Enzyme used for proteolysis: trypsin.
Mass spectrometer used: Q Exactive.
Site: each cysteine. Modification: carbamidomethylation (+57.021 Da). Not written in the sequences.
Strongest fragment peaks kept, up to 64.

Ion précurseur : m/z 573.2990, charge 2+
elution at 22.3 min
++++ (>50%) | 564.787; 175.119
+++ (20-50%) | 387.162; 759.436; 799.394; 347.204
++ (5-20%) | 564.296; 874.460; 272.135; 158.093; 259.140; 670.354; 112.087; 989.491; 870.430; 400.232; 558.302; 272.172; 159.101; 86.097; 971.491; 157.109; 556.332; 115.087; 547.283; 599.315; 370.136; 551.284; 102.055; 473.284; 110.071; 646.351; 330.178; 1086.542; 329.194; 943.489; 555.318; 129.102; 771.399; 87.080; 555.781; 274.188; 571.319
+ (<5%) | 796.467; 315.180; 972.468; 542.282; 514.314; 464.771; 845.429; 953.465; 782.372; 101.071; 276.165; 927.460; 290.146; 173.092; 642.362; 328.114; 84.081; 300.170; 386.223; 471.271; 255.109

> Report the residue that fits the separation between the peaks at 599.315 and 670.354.
The separation is 71.039, consistent with alanine (A) at residue mass 71.037.

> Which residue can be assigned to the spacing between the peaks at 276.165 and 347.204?
The gap is 71.039, which matches alanine (A), residue mass 71.037.

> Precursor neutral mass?
Taking the proton mass 1.00728 off the m/z and then multiplying by 2 gives 1144.583 Da.

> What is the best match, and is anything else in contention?
RDDLVAEATR
Est. probability: 99%
Also possible: none

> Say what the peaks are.
86.097 -> Imm-L/I, 102.055 -> Imm-E, 112.087 -> Imm-R-NH3, 157.109 -> y1-H2O, 158.093 -> y1-NH3, 173.092 -> internal AT, 175.119 -> y1, 255.109 -> b2-NH3, 259.140 -> y2-NH3, 272.135 -> b2, 276.165 -> y2, 329.194 -> y3-H2O, 330.178 -> y3-NH3, 347.204 -> y3, 370.136 -> b3-NH3, 387.162 -> b3, 547.283 -> y5, 564.296 -> parent-H2O++, 564.787 -> parent-NH3++, 571.319 -> a5, 599.315 -> b5, 646.351 -> y6, 670.354 -> b6, 759.436 -> y7, 771.399 -> a7, 782.372 -> b7-NH3, 799.394 -> b7, 870.430 -> b8, 874.460 -> y8, 953.465 -> b9-H2O, 972.468 -> y9-NH3, 989.491 -> y9